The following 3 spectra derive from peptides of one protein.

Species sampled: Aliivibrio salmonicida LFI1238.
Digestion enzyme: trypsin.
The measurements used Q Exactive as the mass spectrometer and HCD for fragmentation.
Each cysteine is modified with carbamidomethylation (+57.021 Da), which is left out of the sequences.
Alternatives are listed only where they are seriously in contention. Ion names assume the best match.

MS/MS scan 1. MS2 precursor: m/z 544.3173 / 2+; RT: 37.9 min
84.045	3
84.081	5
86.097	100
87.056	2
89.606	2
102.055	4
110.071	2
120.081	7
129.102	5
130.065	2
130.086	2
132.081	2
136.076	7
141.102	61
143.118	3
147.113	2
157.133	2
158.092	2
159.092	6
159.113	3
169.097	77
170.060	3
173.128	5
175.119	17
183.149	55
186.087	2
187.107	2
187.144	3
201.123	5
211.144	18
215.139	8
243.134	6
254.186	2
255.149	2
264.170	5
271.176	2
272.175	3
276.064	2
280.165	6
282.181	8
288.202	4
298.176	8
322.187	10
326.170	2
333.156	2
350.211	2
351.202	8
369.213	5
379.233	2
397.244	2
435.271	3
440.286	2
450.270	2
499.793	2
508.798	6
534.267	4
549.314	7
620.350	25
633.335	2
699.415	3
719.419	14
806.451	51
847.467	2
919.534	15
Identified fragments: 175.119 [y1 +R] | 288.202 [y2 +I] | 435.271 [y3 +F] | 549.314 [y4 +N] | 620.350 [y5 +A] | 719.419 [y6 +V] | 806.451 [y7 +S] | 919.534 [y8 +I] | 508.798 [y9^2 +P] | 169.097 [b2 +AP] | 282.181 [b3 +I] | 369.213 [b4 +S] | 158.092 [y1-17] | 271.176 [y2-17] | 499.793 [y9-18^2] | 264.170 [b3-18] | 351.202 [b4-18] | 450.270 [b5-18] | 141.102 [a2] | 254.186 [a3] | 159.113 [int SV-28] | 173.128 [int IS-28] | 183.149 [int PI-28] | 186.087 [int AN] | 187.107 [int SV] | 201.123 [int IS] | 211.144 [int PI] | 280.165 [int PIS-18] | 298.176 [int PIS] | 333.156 [int ANF] | 397.244 [int PISV] | 86.097 [imm(L/I)] | 87.056 [imm(N)] | 120.081 [imm(F)]
First choice: APISVANFIR
Confidence in the match: secure
Lower-ranked matches: none

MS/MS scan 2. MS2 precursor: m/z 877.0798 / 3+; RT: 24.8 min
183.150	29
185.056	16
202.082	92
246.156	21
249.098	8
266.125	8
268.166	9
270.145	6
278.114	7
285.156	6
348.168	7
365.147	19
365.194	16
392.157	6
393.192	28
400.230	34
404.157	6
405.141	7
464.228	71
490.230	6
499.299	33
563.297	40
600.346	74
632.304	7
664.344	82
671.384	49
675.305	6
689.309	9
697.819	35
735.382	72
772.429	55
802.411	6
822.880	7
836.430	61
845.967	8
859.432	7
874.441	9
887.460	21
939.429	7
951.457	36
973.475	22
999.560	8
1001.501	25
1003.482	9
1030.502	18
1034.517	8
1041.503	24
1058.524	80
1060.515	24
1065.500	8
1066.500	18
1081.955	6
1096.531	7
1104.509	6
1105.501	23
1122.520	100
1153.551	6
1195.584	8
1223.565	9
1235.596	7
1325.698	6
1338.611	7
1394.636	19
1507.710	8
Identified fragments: 246.156 [y2 +AR] | 393.192 [y3 +M(ox)] | 464.228 [y4 +A] | 563.297 [y5 +V] | 664.344 [y6 +T] | 735.382 [y7 +A] | 836.430 [y8 +T] | 951.457 [y9 +D] | 1065.500 [y10 +N] | 1122.520 [y11 +G] | 1235.596 [y12 +L] | 202.082 [b2 +SN] | 365.147 [b3 +Y] | 632.304 [b6 +GPI] | 874.441 [b8 +KN] | 1003.482 [b9 +E] | 1060.515 [b10 +G] | 1223.565 [b11 +Y] | 1394.636 [b13 +NG] | 697.819 [b13^2] | 1507.710 [b14 +L] | 400.230 [y4-64] | 499.299 [y5-64] | 600.346 [y6-64] | 671.384 [y7-64] | 772.429 [y8-64] | 887.460 [y9-64] | 1001.501 [y10-64] | 1058.524 [y11-64] | 1104.509 [y11-18] | 1105.501 [y11-17] | 185.056 [b2-17] | 404.157 [b4-18] | 405.141 [b4-17] | 689.309 [b13-17^2] | 268.166 [int GPI] | 278.114 [int NY] | 285.156 [int NGL] | 392.157 [int GYNG]
First choice: SNYGPIKNEGYNGLGNDTATVAM(ox)AR
Confidence in the match: secure
Lower-ranked matches: none

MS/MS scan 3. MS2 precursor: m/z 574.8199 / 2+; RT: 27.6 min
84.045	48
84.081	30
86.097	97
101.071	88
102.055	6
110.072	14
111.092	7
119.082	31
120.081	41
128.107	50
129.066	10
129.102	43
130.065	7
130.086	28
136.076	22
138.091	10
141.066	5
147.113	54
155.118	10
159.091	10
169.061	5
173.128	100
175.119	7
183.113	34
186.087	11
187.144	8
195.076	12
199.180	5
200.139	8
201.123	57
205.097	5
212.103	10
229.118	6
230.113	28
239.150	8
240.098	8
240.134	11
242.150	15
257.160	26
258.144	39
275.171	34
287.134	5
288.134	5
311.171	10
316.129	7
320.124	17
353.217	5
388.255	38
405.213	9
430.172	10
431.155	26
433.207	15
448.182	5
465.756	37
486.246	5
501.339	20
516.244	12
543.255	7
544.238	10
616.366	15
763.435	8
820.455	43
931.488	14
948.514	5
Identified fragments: 147.113 [y1 +K] | 275.171 [y2 +Q] | 388.255 [y3 +I] | 501.339 [y4 +I] | 616.366 [y5 +D] | 763.435 [y6 +F] | 820.455 [y7 +G] | 948.514 [y8 +Q] | 201.123 [b2 +VT] | 129.102 [y1-18] | 130.086 [y1-17] | 257.160 [y2-18] | 258.144 [y2-17] | 931.488 [y8-17] | 465.756 [y8-18^2] | 183.113 [b2-18] | 311.171 [b3-18] | 516.244 [b5-17] | 173.128 [a2] | 186.087 [int QG] | 205.097 [int GF] | 212.103 [int TQ-18] | 229.118 [int DI] | 230.113 [int TQ] | 242.150 [int IQ] | 287.134 [int TQG] | 320.124 [int GFD] | 433.207 [int GFDI] | 448.182 [int QGFD] | 84.045 [imm(Q-17)] | 84.081 [imm(K-17)] | 86.097 [imm(L/I)] | 101.071 [imm(Q)] | 120.081 [imm(F)]
First choice: VTQGFDIIQK
Confidence in the match: secure
Lower-ranked matches: none

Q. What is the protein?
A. Peptidyl-prolyl cis-trans isomerase (rotA, B6EIB9).

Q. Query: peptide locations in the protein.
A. APISVANFIR (43-52), SNYGPIKNEGYNGLGNDTATVAMAR (86-110), VTQGFDIIQK (146-155).

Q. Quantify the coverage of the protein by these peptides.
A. 45 of 185 residues covered (24%).